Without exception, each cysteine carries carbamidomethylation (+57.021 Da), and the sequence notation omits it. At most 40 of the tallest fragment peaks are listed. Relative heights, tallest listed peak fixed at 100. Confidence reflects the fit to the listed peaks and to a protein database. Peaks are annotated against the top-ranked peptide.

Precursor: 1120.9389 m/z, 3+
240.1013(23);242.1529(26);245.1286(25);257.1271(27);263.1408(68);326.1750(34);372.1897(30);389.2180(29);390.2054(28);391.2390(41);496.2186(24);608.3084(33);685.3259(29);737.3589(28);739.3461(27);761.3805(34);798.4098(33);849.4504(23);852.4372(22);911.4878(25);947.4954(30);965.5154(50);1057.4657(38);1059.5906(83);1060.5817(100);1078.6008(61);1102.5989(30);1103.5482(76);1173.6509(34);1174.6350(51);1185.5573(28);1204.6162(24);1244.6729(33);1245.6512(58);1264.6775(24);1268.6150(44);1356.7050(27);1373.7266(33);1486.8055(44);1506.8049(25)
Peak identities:
372.1897	y4-NH3
389.2180	y4
496.2186	b7-H2O
739.3461	b9
849.4504	y8
852.4372	b10
947.4954	b11-H2O
965.5154	b11
1059.5906	y10
1060.5817	b12-H2O
1078.6008	b12
1173.6509	y11
1244.6729	y12
1264.6775	b14
1506.8049	b16
Interpretation: GSGAGPSPQLIIGELEQQLLQANPILEAFGNAK (prob. 0.90)
Calculated mass: 3359.7725 Da | Mass error: +6.6 ppm | Matched intensity: 40% | Backbone bonds with an ion: 11 of 32 | Organism: Bombyx mori | Residues the ladder does not order: G1-Q9, G13-E14, L15-E16, Q17-Q21, P24-I25, L26-F29, G30-K33

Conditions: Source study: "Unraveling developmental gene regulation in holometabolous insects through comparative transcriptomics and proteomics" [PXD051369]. The analysed material came from Bombyx mori. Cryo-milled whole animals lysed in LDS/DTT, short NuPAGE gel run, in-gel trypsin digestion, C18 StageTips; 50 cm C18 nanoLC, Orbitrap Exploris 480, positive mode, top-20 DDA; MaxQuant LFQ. Experimental condition: material: whole animal; time: egg, freshly laid (white); stage: egg. Cleavage enzyme: trypsin. Data were collected with HCD fragmentation on Orbitrap Exploris 480.